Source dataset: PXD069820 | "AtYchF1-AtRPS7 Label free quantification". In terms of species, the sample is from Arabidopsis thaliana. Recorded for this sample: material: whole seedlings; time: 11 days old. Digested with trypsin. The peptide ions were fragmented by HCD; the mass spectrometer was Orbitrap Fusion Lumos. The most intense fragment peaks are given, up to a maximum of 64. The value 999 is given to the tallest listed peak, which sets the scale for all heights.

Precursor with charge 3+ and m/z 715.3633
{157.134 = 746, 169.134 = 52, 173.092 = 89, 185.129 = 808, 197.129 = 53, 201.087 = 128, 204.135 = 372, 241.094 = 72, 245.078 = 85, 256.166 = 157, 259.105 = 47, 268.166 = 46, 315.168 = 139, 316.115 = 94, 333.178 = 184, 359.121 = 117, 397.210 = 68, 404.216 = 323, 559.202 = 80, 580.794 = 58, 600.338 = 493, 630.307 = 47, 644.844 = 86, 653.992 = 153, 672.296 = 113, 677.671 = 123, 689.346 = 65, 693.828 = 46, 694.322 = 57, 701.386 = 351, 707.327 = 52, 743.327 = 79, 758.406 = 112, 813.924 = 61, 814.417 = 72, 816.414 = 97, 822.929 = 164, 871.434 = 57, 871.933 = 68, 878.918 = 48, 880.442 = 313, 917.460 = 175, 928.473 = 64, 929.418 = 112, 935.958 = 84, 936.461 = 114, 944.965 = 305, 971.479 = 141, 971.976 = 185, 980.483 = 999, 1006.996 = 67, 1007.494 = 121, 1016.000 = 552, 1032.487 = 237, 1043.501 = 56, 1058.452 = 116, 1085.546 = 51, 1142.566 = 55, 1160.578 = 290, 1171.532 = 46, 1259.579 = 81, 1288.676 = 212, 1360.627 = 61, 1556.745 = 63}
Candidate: LAAEDENIKKDTDTPVAEGK
Certainty: 99%
Mods: none
Chemical formula: C90H150N24O36
Calculated mass: 2143.0645 Da
Precursor error: +1.7 ppm
Intensity explained: 88%
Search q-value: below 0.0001
Measured neutral mass: 2143.068 Da
Fragment ions: a2 at 157.134, internal-PV-CO at 169.134, internal-AE-CO at 173.092, b2 at 185.129, internal-PV at 197.129, internal-AE at 201.087, y2 at 204.135, internal-ED at 245.078, b3 at 256.166, internal-PVA at 268.166, y3-H2O at 315.168, internal-AED at 316.115, y3 at 333.178, internal-DEN at 359.121, internal-PVAE at 397.210, y4 at 404.216, y11++ at 580.794, y6 at 600.338, y17+++ at 630.307, y12++ at 644.844, y18+++ at 653.992, y19+++ at 677.671, y7 at 701.386, b7 at 743.327, y14++ at 758.406, y15-H2O++ at 813.924, y15-NH3++ at 814.417, y8 at 816.414, y15++ at 822.929, y16-H2O++ at 871.434, y16-NH3++ at 871.933, y16++ at 880.442, y9 at 917.460, y17-H2O++ at 935.958, y17-H2O++ 13C at 936.461, y17++ at 944.965, y18-H2O++ at 971.479, y18-NH3++ at 971.976, y18++ at 980.483, y19-H2O++ at 1006.996, y19-NH3++ at 1007.494, y19++ at 1016.000, y10 at 1032.487, y11-H2O at 1142.566, y11 at 1160.578, y12 at 1288.676